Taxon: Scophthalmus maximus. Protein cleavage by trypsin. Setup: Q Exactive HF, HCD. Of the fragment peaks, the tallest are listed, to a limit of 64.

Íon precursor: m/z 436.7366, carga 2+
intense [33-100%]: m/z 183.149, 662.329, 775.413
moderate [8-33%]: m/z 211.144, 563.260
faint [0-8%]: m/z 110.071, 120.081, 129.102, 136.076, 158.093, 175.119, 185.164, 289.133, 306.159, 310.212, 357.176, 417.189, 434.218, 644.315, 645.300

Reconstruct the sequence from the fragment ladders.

Charge 2+ and m/z 436.7366 put the neutral mass of the precursor at 871.459 Da.

y series, read from the C-terminus, starting from water plus a proton (19.018):
y1 175.119: +156.101 = R
y2 306.159: +131.040 = M
y3 434.218: +128.059 = Q
y4 563.260: +129.042 = E
y5 662.329: +99.069 = V
y6 775.413: +113.084 = L/I
Interval from the last y ion to the full peptide (MH+): 97.05 = P

b ions: N-terminus first, starting mass one proton (1.007):
b2 211.144: +210.137 = a gap that may be L/I + P (this step gives no order)
b3 310.212: +99.068 = V

The peptide in the match is PIVEQMR, at 871.459 Da by calculation. These steps cannot tell L from I.

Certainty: very strong
Peaks accounted for: 158.093 -> y1-NH3 | 175.119 -> y1 | 183.149 -> a2 | 211.144 -> b2 | 289.133 -> y2-NH3 | 306.159 -> y2 | 310.212 -> b3 | 357.176 -> internal VEQ | 417.189 -> y3-NH3 | 434.218 -> y3 | 563.260 -> y4 | 644.315 -> y5-H2O | 645.300 -> y5-NH3 | 662.329 -> y5 | 775.413 -> y6